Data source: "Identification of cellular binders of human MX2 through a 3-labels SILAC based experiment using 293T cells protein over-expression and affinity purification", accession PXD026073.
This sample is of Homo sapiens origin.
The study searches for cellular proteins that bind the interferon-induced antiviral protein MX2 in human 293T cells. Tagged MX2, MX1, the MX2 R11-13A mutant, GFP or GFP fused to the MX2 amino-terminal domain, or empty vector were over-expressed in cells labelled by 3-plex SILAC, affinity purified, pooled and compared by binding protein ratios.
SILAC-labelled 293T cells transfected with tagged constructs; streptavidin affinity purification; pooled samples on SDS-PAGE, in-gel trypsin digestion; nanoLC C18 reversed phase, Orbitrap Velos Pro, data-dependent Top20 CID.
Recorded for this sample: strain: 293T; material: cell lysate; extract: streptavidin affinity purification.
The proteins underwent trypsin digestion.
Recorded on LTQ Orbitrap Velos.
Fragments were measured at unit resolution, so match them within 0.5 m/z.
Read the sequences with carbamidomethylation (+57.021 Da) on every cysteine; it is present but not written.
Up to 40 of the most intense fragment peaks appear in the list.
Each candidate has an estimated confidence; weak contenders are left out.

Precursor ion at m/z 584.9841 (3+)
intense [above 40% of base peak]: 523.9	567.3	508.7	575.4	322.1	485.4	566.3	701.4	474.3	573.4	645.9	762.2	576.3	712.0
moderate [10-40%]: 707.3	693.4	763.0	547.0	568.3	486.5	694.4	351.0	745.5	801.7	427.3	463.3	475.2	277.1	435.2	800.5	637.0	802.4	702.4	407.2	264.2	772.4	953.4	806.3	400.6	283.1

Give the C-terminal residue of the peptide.
Lysine (K)

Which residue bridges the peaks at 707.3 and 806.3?
A residue mass of 99.1, that of valine (V), matches the observed gap of 99.0.

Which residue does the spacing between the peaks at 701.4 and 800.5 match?
The gap amounts to 99.1; the matching residue is valine (V) at residue mass 99.1.

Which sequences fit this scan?
NDTK[Label:2H(4)]EDVFVHQTAIK[Label:2H(4)], 99%

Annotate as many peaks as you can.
[(264.2, "y2"), (400.6, "y7^2"), (435.2, "a4"), (463.3, "b4"), (474.3, "y8^2"), (508.7, "y13^3"), (523.9, "y9^2"), (637.0, "y11-18^2"), (645.9, "y11^2"), (701.4, "y6"), (702.4, "y6+i"), (707.3, "b6"), (712.0, "y12^2"), (745.5, "b13^2"), (762.2, "y13^2"), (800.5, "y7"), (801.7, "b14^2"), (806.3, "b7"), (953.4, "b8")]

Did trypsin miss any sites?
No missed cleavages.

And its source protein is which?
Y-box-binding protein 1 (YBX1, P67809), residues 78 to 92 (other genes whose proteins hold it: 2).

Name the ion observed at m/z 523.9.
The peak at m/z 523.9 belongs to y9^2, i.e. the last 9 residues (VFVHQTAIK), charge 2+.